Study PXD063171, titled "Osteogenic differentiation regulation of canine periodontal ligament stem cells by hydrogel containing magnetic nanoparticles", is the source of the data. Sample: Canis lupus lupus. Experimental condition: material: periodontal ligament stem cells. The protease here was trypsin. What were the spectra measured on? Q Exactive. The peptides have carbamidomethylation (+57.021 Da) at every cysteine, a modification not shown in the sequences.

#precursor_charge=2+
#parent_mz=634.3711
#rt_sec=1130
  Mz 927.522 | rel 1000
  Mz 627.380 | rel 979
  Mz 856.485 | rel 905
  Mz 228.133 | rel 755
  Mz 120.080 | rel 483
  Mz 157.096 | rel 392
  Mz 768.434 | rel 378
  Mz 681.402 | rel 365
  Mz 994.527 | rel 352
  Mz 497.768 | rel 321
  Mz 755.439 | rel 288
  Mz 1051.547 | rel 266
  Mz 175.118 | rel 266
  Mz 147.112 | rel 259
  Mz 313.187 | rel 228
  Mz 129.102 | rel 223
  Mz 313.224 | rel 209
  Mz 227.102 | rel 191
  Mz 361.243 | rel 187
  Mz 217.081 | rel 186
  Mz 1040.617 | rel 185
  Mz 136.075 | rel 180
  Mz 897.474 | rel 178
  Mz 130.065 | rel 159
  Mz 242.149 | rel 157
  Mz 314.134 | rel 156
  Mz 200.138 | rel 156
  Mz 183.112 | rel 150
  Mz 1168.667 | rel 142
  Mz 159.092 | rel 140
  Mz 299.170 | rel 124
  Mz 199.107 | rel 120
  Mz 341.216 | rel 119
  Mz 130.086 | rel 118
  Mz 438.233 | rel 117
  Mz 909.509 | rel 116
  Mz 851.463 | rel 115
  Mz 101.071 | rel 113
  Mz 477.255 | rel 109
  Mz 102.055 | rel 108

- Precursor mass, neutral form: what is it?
  It is 1266.728 Da, since (m/z − 1.00728) × 2 gives that value.

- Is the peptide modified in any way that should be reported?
  Nope.

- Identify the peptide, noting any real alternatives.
  VGALATQPLLER
Certainty: 0.99

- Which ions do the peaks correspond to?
  immonium Q (101.071), immonium E (102.055), a2 (129.102), b2 (157.096), y1 (175.118), a3 (200.138), b3 (228.133), GAL internal (242.149), GALA internal (313.187), a4 (313.224), b4 (341.216), y5 (627.380), y6 (755.439), y7 (856.485), y8-H2O (909.509), y8 (927.522), y11 (1168.667)

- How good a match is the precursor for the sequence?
  That is an error of -1.5 ppm, since the calculated m/z is 634.3721.

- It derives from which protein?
  Apolipoprotein E (APOE, P18649), residues 219 to 230; number of other genes with the same peptide: 4.

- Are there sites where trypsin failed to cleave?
  There are none.

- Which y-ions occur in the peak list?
  y1, y5, y6, y7, y8 and y11.